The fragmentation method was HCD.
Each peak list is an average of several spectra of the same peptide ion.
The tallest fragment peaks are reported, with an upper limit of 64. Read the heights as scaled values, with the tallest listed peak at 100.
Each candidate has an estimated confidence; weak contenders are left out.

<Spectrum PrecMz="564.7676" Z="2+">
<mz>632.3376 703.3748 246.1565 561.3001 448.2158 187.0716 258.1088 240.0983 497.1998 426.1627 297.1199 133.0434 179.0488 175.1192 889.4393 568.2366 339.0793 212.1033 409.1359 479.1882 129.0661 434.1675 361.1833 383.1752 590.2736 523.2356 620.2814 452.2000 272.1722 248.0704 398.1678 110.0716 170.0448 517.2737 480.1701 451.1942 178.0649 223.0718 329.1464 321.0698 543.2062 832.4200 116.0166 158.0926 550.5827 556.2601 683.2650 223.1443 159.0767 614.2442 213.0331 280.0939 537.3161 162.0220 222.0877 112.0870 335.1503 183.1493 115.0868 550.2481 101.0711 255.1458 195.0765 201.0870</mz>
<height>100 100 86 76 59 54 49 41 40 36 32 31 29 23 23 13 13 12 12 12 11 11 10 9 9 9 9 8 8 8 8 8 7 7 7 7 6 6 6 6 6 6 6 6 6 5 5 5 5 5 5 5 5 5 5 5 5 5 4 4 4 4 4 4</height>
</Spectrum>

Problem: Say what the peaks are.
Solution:
y1: 175.1192
y2: 246.1565
y3: 361.1833
y4: 448.2158
y5: 561.3001
y6: 632.3376
y7: 703.3748
y8: 832.4200
y9: 889.4393
b2: 240.0983
b3: 297.1199
b4: 426.1627
b5: 497.1998
b6: 568.2366
y1-NH3: 158.0926
b2-H2O: 222.0877
b2-NH3: 223.0718
b3-NH3: 280.0939
b4-NH3: 409.1359
b5-H2O: 479.1882
b5-NH3: 480.1701
a2: 212.1033
a4: 398.1678
p-NH3++: 556.2601
int GE-CO: 159.0767
int GE: 187.0716
int EA: 201.0870
int GEA: 258.1088
int GEAA: 329.1464
immonium Q: 101.0711
immonium R-NH3: 112.0870

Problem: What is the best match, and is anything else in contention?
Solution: Q[Gln->pyro-Glu]QGEAALSDAR, high, 99%

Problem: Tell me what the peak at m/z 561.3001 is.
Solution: At m/z 561.3001 the ion is y5, which denotes the last 5 residues (LSDAR), charge 1+.